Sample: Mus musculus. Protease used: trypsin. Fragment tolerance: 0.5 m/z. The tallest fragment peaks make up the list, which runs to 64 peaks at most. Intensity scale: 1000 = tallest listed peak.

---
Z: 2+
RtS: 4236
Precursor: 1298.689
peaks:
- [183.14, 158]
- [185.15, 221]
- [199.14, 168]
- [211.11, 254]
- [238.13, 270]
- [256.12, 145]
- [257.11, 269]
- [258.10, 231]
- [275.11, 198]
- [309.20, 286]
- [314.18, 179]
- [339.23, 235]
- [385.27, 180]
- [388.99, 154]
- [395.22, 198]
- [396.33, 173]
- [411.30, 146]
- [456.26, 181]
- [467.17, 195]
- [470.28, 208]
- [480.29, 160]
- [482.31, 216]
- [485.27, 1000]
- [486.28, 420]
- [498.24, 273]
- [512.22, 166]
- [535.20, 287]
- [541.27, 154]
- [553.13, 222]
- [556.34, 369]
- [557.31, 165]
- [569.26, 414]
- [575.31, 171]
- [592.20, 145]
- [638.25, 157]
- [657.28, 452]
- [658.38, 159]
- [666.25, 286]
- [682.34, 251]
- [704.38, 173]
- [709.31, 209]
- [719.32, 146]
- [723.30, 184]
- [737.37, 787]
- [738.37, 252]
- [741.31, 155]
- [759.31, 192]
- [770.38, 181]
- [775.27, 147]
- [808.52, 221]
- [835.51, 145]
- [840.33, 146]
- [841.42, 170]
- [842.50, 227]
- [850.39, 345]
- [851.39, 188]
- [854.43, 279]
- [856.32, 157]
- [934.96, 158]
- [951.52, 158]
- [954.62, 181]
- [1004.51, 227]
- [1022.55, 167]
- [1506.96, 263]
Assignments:
- b3-H2O, 238.13
- b3, 256.12
- y2-H2O, 257.11
- y2, 275.11
- b4-H2O, 309.20
- b5-H2O, 456.26
- y4, 485.27
- y4 isotope, 486.28
- y5, 556.34
- b6, 575.31
- y6, 657.28
- y6 isotope, 658.38
- b7, 704.38
- y7, 770.38
- b8, 835.51
- y8, 841.42
- y9, 954.62
- y15, 1506.96
Top hit: GPTAFTEMLAAPAPESALAITAPIQK, 90%
Mods: none | Formula: C117H190N28O36S | Intensity explained: 34% | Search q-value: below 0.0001 | Order taken from the database: G1-T3, A4-T6, L9-A11, P12-A17, P23-I24, Q25-K26